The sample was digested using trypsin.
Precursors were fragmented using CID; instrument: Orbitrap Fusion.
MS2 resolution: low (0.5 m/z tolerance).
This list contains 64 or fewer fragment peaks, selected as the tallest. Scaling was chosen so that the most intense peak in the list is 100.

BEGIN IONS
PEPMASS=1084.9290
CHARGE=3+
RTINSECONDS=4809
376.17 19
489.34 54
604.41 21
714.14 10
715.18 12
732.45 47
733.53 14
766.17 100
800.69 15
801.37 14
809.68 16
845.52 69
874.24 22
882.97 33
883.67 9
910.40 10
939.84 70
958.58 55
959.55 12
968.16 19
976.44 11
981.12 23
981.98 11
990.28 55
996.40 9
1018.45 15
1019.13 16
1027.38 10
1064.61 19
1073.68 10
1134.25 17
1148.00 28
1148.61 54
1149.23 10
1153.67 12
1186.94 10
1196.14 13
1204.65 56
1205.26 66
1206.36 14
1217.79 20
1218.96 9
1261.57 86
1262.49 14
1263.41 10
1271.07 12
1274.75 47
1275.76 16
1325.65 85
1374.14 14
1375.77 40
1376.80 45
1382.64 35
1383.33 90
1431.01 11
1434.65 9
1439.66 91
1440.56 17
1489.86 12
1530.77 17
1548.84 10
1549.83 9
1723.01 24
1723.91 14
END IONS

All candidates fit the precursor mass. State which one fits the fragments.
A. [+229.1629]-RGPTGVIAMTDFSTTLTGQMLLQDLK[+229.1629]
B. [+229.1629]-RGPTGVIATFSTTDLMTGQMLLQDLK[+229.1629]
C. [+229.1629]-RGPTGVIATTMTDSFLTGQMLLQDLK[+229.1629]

C: [+229.1629]-RGPTGVIATTMTDSFLTGQMLLQDLK[+229.1629]. b and y ions with a match: 22 for A, 22 for B and 26 for C.

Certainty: near certain, 99%
Fragment assignments: [(376.17, "y1+"), (489.34, "y2+"), (604.41, "y3+"), (732.45, "y4+"), (733.53, "y4+ isotope"), (766.17, "b13++"), (809.68, "b14++"), (845.52, "y5+"), (882.97, "b15++"), (939.84, "b16++"), (958.58, "y6+"), (959.55, "y6+ isotope"), (981.12, "b17-H2O++"), (990.28, "b17++"), (1018.45, "b18++"), (1064.61, "b9-H2O+"), (1073.68, "b19-H2O++"), (1148.00, "b20++"), (1204.65, "b21++"), (1217.79, "y8+"), (1218.96, "y8+ isotope"), (1261.57, "b22++"), (1274.75, "y9+"), (1275.76, "y9+ isotope"), (1325.65, "b23++"), (1375.77, "y10+"), (1382.64, "b24++"), (1434.65, "y25++"), (1439.66, "b25++"), (1530.77, "b13+"), (1723.01, "y13+"), (1723.91, "y13+ isotope")]